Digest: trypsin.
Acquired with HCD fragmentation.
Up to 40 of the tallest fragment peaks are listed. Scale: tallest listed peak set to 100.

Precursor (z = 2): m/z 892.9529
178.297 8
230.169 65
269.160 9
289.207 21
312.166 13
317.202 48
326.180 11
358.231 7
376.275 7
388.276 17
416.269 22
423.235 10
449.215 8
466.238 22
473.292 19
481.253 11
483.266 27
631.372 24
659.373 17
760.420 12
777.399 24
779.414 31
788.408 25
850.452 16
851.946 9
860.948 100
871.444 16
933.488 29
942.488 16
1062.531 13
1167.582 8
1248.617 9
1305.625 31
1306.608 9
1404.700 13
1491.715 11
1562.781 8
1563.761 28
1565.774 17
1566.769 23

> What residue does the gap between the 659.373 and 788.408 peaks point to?
The residue matching the gap of 129.035 is glutamate (E), residue mass 129.043.

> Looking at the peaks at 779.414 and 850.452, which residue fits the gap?
gap=71.038; residue=alanine (A); residue mass=71.037

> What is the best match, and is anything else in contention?
[TMT6plex]-SVGWEM[Oxidation]APAGAPGPGR (confidence 99%)

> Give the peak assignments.
m/z 860.948: parent-CH4SO^2+
m/z 230.169: whole tag
m/z 317.202: b1
m/z 779.414: y9
m/z 1305.625: y14-CH4SO
m/z 933.488: y11-CH4SO
m/z 483.266: y5
m/z 788.408: b5
m/z 631.372: a4
m/z 466.238: y5-NH3
m/z 416.269: b2
m/z 289.207: a1
m/z 473.292: b3
m/z 388.276: a2
m/z 659.373: b4
m/z 871.444: b6-CH4SO
m/z 850.452: y10
m/z 942.488: b7-CH4SO
m/z 1062.531: y12-CH4SO
m/z 1404.700: y15-CH4SO
m/z 312.166: y3-NH3
m/z 760.420: a5
m/z 1248.617: y13-CH4SO

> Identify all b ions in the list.
b1, b2, b3, b4 and b5.